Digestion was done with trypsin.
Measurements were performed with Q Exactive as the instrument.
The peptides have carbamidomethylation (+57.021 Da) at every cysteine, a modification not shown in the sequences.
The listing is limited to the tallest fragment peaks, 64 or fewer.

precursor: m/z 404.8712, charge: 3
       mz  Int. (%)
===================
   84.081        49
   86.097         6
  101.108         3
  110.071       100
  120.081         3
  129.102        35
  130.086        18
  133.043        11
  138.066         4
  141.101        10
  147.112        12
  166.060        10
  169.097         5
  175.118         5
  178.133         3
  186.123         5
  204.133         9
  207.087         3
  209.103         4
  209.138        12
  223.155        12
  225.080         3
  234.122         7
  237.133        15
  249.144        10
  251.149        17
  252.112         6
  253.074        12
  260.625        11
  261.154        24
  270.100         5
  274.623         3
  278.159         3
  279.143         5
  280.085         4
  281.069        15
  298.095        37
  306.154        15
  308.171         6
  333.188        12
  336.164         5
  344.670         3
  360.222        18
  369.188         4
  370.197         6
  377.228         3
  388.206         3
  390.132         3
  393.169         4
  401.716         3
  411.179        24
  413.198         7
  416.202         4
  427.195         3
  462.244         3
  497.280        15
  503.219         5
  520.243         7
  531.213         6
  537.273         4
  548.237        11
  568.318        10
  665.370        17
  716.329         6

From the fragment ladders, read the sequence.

The precursor at m/z 404.8712, charge 3+, has a neutral mass of 1211.592 Da.

The y series goes from the C-terminus, and its starting value is water plus a proton (19.018):
y1 147.112: +128.094 = K
y2 204.133: +57.021 = G
y3 261.154: +57.021 = G
y4 360.222: +99.068 = V
y5 497.280: +137.058 = H
y6 568.318: +71.038 = A
y7 665.370: +97.052 = P
MH+ exceeds the last y ion by 547.23, corresponding to a gap, left open

From the N-terminus, the b series, with one proton (1.007) as its origin:
b2 298.095: +297.088 = perhaps C(+57.02) + H (order unknown)
b3 411.179: +113.084 = L/I
b4 548.237: +137.058 = H
b6 716.329: +168.092 = perhaps A + P (order unknown)

Reading, N- to C-terminus: [gap 297.088]LHPAHVGGK (unresolved stretches are given as masses). Any L could be I.

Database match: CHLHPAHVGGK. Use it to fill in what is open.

297.088: C(+57.02)H, 297.090 by calculation
Peptide mass: 1211.598 Da (calculated).

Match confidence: 0.99
Annotation: [(84.08, "imm(K-NH3)"), (86.10, "imm(L/I)"), (101.11, "imm(K)"), (110.07, "imm(H)"), (129.10, "y1-H2O"), (130.09, "y1-NH3"), (133.04, "a1"), (141.10, "internal PA-CO"), (147.11, "y1"), (169.10, "internal PA"), (186.12, "y2-H2O"), (204.13, "y2"), (209.10, "internal AH"), (209.14, "internal HV-CO"), (223.16, "internal HL-CO"), (237.13, "internal HV"), (249.14, "y5(2+)"), (251.15, "internal HL"), (261.15, "y3"), (270.10, "a2"), (274.62, "b4(2+)"), (280.09, "b2-H2O"), (298.10, "b2"), (306.15, "internal HPA"), (308.17, "internal AHV"), (333.19, "y7(2+)"), (360.22, "y4"), (388.21, "internal HLH"), (393.17, "b3-H2O"), (401.72, "y8(2+)"), (411.18, "b3"), (427.20, "b7(2+)"), (462.24, "internal PAHVG"), (497.28, "y5"), (520.24, "a4"), (548.24, "b4"), (568.32, "y6"), (665.37, "y7"), (716.33, "b6")]